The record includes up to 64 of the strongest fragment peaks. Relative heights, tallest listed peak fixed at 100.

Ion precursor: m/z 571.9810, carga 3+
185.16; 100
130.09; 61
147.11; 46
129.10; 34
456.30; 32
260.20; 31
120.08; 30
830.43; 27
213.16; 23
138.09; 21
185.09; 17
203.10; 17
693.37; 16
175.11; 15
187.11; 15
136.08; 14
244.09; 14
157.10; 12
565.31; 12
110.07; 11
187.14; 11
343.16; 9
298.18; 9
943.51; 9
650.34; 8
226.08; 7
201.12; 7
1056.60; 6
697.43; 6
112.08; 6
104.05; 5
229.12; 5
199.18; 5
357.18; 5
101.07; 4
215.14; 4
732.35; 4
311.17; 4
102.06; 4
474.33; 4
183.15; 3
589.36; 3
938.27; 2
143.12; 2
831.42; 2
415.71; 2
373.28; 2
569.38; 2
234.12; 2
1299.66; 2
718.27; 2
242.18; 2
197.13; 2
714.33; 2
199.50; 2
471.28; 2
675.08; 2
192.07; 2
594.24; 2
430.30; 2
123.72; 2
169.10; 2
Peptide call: TTLVDQLLHQAGTFR(+14.02)
Confidence: 85%
Close rivals: none of these (confidence 15%)
Mass error: +0.1 ppm | Share of listed intensity explained: 28% | Backbone bonds with an ion: 7 of 14 | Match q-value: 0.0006 | Protein match: Large ribosomal subunit assembly factor BipA (bipA, O07631) | Location: 21-35 | Observed mass: 1712.921 Da | Order not fixed by the main ion series: L3-V4, D5-Q6, A11-R15
Peak annotations: imm Q = 101.07, imm H = 110.07, imm F = 120.08, a_2 = 175.11, b_2-H2O = 185.09, b_2 = 203.10, b_3-H2O = 298.18, internal VDQ = 343.16, internal DQL = 357.18, y_7(2+) = 415.71, y_5 = 565.31, y_11(2+) = 650.34, y_6 = 693.37, y_7 = 830.43, y_8 = 943.51, y_9 = 1056.60, y_11 = 1299.66

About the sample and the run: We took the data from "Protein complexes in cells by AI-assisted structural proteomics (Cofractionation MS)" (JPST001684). Species of origin: Bacillus subtilis subsp. subtilis str. 168. Sample details: strain: 168. Proteolysis was carried out with trypsin. What were the spectra measured on? Q Exactive.